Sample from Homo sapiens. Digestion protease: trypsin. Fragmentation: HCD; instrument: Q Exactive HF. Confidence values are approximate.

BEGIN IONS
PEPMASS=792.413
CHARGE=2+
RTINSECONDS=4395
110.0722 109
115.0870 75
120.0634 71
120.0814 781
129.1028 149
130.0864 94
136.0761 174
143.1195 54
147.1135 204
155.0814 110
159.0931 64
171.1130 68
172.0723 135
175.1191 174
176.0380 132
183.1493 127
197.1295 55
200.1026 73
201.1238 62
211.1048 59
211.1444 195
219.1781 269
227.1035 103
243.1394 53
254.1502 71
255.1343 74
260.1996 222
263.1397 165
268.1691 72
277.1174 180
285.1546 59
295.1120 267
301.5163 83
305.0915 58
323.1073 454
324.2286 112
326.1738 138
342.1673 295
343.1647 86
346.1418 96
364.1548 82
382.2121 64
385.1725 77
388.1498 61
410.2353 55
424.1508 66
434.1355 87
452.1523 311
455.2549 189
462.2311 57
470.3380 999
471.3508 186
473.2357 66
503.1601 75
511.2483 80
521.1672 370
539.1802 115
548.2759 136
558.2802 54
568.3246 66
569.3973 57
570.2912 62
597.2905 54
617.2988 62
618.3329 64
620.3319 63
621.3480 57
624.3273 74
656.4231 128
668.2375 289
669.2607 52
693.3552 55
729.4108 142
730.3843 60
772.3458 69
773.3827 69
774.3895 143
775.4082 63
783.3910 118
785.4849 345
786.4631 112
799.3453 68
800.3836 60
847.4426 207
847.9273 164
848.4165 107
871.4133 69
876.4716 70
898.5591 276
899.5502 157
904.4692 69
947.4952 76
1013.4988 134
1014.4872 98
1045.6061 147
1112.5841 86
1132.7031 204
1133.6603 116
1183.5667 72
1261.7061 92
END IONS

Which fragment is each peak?
m/z 147.1135: y1 +K
m/z 260.1996: y2 +L
m/z 470.3380: y4 +PL
m/z 569.3973: y5 +V
m/z 656.4231: y6 +S
m/z 785.4849: y7 +E
m/z 898.5591: y8 +I
m/z 1261.7061: y11 +ESF
m/z 176.0380: b1 +(+27.99)-M(+15.99)
m/z 323.1073: b2 +F
m/z 452.1523: b3 +E
m/z 539.1802: b4 +S
m/z 799.3453: b6 +FI
m/z 129.1028: y1-H2O
m/z 130.0864: y1-NH3
m/z 305.0915: b2-H2O
m/z 388.1498: b3-CH4SO
m/z 434.1355: b3-H2O
m/z 521.1672: b4-H2O
m/z 668.2375: b5-H2O
m/z 295.1120: a2
m/z 424.1508: a3
m/z 783.3910: parent-H2O²⁺
m/z 183.1493: internal PL-CO
m/z 197.1295: internal VP
m/z 211.1444: internal PL
m/z 277.1174: internal FE
m/z 324.2286: internal PLL
m/z 346.1418: internal FES-H2O
m/z 364.1548: internal FES
m/z 120.0814: F immonium

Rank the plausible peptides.
(+27.99)-M(+15.99)FESFIESVPLLK 0.90